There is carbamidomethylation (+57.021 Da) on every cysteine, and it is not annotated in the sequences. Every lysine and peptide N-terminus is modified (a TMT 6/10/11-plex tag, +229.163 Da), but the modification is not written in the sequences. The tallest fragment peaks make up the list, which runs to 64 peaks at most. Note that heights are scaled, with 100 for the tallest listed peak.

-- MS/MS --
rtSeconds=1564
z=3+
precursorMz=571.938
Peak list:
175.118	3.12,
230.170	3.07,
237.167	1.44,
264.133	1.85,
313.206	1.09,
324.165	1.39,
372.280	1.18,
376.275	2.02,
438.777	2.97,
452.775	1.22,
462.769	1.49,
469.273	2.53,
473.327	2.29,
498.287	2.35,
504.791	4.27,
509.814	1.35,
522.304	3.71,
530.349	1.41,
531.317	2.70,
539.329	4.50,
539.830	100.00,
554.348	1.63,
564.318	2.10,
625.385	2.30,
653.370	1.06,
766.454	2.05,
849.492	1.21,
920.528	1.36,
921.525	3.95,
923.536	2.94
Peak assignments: intact tag at 230.170; y2 at 473.327; y1 at 376.275; y2^2 at 237.167; y3 at 530.349
Interpretation: ALDS[Phospho]DEDEGPK
Assignment confidence: 0.90
Modifications: phosphorylation on S4
Formula: C63[13C]8H115N14[15N]2O30P
Calculated mass: 1712.7912 Da
Intensity explained: 6%
Bonds covered: 3 of 10
Protein match: Protein IWS1 homolog isoform X1 (iws1, A0A8M1RRH3)
Location: 330-340
Precursor neutral mass: 1712.792 Da
Order not shown by the fragments: A1-E8

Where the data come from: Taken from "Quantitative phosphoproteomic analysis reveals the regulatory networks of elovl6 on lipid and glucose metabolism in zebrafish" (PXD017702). The sample was sourced from Danio rerio. Proteolysis was carried out with trypsin. For these measurements the instrument was Q Exactive Plus and fragmentation was done by HCD.